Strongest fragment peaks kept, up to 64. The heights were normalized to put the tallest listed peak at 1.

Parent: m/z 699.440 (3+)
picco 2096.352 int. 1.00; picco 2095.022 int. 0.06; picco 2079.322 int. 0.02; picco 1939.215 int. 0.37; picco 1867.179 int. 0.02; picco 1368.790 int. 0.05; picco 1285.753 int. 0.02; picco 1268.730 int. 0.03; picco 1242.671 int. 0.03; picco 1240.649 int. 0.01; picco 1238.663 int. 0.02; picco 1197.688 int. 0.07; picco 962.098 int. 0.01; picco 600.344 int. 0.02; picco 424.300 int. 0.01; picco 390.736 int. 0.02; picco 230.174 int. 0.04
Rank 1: (+229.16)-K(+229.16)FIWNSEK(+229.16)K(+229.16) [60%]
Observed mass: 2095.298 Da
Annotation:
picco 2096.352 int. 1.00 = ?; picco 2095.022 int. 0.06 = ?; picco 2079.322 int. 0.02 = ?; picco 1939.215 int. 0.37 = ?; picco 1867.179 int. 0.02 = ?; picco 1368.790 int. 0.05 = ?; picco 1285.753 int. 0.02 = ?; picco 1268.730 int. 0.03 = ?; picco 1242.671 int. 0.03 = ?; picco 1240.649 int. 0.01 = ?; picco 1238.663 int. 0.02 = ?; picco 1197.688 int. 0.07 = ?; picco 962.098 int. 0.01 = ?; picco 600.344 int. 0.02 = ?; picco 424.300 int. 0.01 = b3^2; picco 390.736 int. 0.02 = ?; picco 230.174 int. 0.04 = ?

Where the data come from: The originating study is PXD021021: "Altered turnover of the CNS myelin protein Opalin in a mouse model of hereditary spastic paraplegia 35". The sample originates from Mus musculus. Myelin purified from brain by sucrose gradient; acetone precipitation, DTT reduction, acrylamide alkylation, trypsin digestion, TMTsixplex labelling, OFFGEL fractionation (12 fractions), StageTip desalting; Easy-nLC C18 60 min gradient, Orbitrap Velos HCD top10. Sample details: material: brain myelin; mixed conditions: wild type and FA2H knockout at 6, 13 and 17 months. The enzyme used for digestion was trypsin. Acquired on LTQ Orbitrap Velos. Where isotope peaks gave a fragment's charge, it was converted to its singly charged m/z.